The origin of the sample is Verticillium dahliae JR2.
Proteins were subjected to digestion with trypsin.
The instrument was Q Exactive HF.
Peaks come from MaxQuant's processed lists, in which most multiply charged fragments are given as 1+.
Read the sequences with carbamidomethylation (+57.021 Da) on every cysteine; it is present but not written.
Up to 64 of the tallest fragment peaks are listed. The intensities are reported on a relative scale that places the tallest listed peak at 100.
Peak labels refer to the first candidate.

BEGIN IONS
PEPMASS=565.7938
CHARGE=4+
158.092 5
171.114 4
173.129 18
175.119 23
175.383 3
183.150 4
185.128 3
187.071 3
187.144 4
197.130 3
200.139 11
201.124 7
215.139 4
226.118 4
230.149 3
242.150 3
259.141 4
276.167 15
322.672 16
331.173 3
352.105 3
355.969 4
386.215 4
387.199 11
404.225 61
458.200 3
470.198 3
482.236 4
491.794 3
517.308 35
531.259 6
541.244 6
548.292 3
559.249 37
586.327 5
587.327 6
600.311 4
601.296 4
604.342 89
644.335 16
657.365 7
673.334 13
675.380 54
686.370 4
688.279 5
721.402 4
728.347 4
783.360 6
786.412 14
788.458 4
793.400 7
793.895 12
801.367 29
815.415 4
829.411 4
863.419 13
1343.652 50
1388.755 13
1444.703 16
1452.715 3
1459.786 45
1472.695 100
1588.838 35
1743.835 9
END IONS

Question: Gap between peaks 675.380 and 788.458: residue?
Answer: The residue mass of leucine or isoleucine (L/I) is 113.084, which matches the gap of 113.078.

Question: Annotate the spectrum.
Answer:
175.119 → y1 +R
276.167 → y2 +T
404.225 → y3 +Q
517.308 → y4 +L
604.342 → y5 +S
675.380 → y6 +A
788.458 → y7 +I
1388.755 → y12
1459.786 → y13 +A
1588.838 → y14 +E
187.071 → b2 +AD
458.200 → b4 +RD
559.249 → b5 +T
801.367 → b7 +LE
1343.652 → b12
1472.695 → b13 +E
793.400 → b14^2 +I
1743.835 → b16 +AS
158.092 → y1-NH3
259.141 → y2-NH3
386.215 → y3-H2O
387.199 → y3-NH3
586.327 → y5-H2O
657.365 → y6-H2O
686.370 → y12-NH3^2
721.402 → y13-H2O^2
786.412 → y14-NH3^2
541.244 → b5-H2O
783.360 → b7-H2O
728.347 → b13-NH3^2
863.419 → b16-H2O^2
1444.703 → a13
173.129 → internal SL-CO
185.128 → internal IA
187.144 → internal TL-CO
197.130 → internal TL-H2O
201.124 → internal SL
215.139 → internal TL
242.150 → internal LQ
793.895 → b14^2 M+1

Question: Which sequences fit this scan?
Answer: ADRDTLEASLRDEIASLQTR
Conf.: secure

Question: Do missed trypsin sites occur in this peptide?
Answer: Missed sites: 2, after R3 and R11.